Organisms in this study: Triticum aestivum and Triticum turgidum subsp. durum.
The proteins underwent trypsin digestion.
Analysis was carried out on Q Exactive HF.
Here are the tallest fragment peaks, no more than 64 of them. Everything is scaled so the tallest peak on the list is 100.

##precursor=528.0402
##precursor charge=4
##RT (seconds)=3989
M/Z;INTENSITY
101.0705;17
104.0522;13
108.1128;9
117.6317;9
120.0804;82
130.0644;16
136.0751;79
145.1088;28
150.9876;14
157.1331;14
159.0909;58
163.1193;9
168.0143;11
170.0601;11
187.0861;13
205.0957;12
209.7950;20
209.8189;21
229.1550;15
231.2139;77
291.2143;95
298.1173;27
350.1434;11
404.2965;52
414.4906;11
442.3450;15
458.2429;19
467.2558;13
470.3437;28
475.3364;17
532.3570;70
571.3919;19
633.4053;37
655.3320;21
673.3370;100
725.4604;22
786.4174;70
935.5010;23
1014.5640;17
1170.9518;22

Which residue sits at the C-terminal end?
K, lysine.

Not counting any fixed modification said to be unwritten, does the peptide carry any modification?
Modified: yes (an iTRAQ 4-plex tag on the N-terminus and an iTRAQ 4-plex tag on K19).

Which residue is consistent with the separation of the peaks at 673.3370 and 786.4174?
The spacing comes out at 113.0804. That corresponds to leucine or isoleucine (L/I), residue mass 113.0841.

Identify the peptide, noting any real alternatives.
[iTRAQ4plex]-GQQGTGLFGALGNMTGAIK[iTRAQ4plex] (firm, 99%)

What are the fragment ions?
{"Imm-Q": 101.0705, "Imm-M": 104.0522, "Imm-F": 120.0804, "tag ion": 145.1088, "int. FG": 205.0957, "y(1)": 291.2143, "y(2)": 404.2965, "b(3)": 458.2429, "y(3)": 475.3364, "y(4)": 532.3570, "y(5)": 633.4053, "b(6)-H2O": 655.3320, "b(6)": 673.3370, "b(7)": 786.4174, "y(8)": 935.5010}

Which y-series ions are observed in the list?
y1, y2, y3, y4, y5 and y8.

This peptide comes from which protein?
Uncharacterized protein (TRITD_4Av1G065600, A0A9R0S8X5, Triticum turgidum), residues 253 to 271; it is shared, with other genes numbering 4.

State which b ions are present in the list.
b3, b6 and b7.

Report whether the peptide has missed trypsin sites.
No.